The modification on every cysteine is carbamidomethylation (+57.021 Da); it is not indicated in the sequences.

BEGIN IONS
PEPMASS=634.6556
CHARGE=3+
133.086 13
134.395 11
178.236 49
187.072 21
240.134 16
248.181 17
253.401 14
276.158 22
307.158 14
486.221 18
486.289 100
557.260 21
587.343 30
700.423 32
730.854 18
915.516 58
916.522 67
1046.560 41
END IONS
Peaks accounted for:
y4 486.289
y8 M+1 916.522
y8 915.516
y9 1046.560
y6 700.423
y5 587.343
y2 276.158
b2 187.072
Likeliest peptide: ADADDLAALMSQLTPIEK
Match confidence: 90%
Modifications: none
Matched intensity: 66%
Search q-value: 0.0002
From protein: Helicase domino (LOC113504683, A0A7E5WQ72)
Measured neutral mass: 1900.945 Da

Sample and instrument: The study covers Spodoptera frugiperda and Trichoplusia ni. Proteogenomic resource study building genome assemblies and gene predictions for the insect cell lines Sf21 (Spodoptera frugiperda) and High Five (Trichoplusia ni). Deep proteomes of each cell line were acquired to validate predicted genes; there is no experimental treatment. Sample details: strain: High Five; material: cells; extract: tryptic peptides, high pH reversed-phase prefractionated; method: MaxQuant Andromeda peak list, HCD FTMS. The peptides result from digestion with trypsin. Note that fragments of known charge are reported as if singly charged.